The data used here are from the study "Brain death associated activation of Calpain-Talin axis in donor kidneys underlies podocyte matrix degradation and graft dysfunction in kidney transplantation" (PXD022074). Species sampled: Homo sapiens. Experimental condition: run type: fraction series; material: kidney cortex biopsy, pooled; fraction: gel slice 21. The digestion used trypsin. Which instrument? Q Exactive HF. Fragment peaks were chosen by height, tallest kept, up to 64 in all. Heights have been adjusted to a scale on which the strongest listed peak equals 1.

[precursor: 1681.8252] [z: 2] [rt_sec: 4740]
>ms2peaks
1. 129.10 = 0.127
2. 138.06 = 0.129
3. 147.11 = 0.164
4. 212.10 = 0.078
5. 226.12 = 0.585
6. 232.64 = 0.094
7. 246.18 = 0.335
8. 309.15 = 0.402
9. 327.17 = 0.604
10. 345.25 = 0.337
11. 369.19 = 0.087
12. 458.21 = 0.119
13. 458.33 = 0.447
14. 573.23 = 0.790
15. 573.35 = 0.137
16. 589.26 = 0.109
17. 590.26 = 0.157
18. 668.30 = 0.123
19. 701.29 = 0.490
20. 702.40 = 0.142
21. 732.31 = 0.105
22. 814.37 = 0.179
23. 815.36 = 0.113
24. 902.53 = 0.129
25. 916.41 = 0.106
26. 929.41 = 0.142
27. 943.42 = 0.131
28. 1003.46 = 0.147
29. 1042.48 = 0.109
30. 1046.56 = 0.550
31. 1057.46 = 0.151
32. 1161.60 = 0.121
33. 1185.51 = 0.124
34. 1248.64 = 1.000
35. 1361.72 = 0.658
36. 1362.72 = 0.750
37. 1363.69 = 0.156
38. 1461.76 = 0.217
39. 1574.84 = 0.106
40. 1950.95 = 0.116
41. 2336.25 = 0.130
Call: DLPQTMDQIQDQFNDLVISDGSSLEDLVVK (confidence 90%)
PTMs: none
Mass error: +3.7 ppm
Matched intensity: 77%
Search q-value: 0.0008
Protein match: Polyadenylate-binding protein-interacting protein 2 (PAIP2, Q9BPZ3)
Residues: 79-108
Species: Homo sapiens
Ion assignments:
| m/z | ion |
|---|---|
| 147.11 | y1 |
| 246.18 | y2 |
| 345.25 | y3 |
| 458.33 | y4 |
| 573.35 | y5 |
| 702.40 | y6 |
| 902.53 | y8 |
| 1046.56 | y10 |
| 1161.60 | y11 |
| 1248.64 | y12 |
| 1361.72 | y13 |
| 929.41 | b8 |
| 1042.48 | b9 |
| 129.10 | y1-H2O |
| 668.30 | b6-H2O |
| 226.12 | internal-PQ |
| 309.15 | internal-PQT-H2O |
| 327.17 | internal-PQT |
| 458.21 | internal-PQTM |
| 573.23 | internal-PQTMD |
| 701.29 | internal-PQTMDQ |
| 1362.72 | y13 13C |